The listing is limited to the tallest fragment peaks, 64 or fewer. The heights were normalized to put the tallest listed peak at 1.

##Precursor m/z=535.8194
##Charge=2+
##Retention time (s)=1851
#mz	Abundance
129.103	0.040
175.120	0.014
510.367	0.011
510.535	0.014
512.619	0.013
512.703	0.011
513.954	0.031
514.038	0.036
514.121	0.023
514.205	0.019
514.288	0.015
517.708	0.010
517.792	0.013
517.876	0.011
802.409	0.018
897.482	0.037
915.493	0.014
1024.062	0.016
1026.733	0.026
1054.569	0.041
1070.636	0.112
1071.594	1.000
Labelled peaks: 129.103 is y1-H2O; 1070.636 is parent
Leading candidate: TIARPTIGNK, weak, 60% or something unlisted, weak, 40%
Observed mass: 1069.624 Da

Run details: This sample is of Homo sapiens origin. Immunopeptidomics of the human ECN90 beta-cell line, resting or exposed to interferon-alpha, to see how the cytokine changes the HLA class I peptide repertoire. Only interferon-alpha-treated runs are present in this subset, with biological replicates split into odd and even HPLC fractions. The sample: strain: ECN90 beta-cell line; material: pancreatic beta cells; treatment: interferon-alpha; fraction: even HPLC fractions pool. No enzymatic digestion preceded the measurement of these peptides. Instrument | Q Exactive HF.